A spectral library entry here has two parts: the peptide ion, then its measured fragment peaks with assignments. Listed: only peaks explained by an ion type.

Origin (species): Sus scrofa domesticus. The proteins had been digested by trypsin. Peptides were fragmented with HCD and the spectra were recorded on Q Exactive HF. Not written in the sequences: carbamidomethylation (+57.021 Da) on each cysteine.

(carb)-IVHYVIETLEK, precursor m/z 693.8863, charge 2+
(102.056,11) <imm E>,
(110.072,100) <imm H>,
(129.102,44) <a1>,
(130.086,17) <y1-NH3>,
(136.076,12) <imm Y>,
(147.113,24) <y1>,
(157.097,29) <b1>,
(237.134,12) <int VH>,
(258.145,22) <y2-H2O>,
(273.134,13) <int HY-CO>,
(276.155,16) <y2>,
(301.130,18) <int HY>,
(393.223,36) <b3>,
(490.288,15) <y4>,
(556.285,22) <b4>,
(557.296,8) <y9-H2O^2>,
(566.302,48) <y9^2>,
(655.356,12) <b5>,
(732.407,17) <y6>,
(768.431,9) <b6>,
(831.472,27) <y7>,
(897.466,8) <b7>,
(980.520,13) <b8-H2O>,
(994.545,51) <y8>,
(1131.604,12) <y9>
Match probability: 90%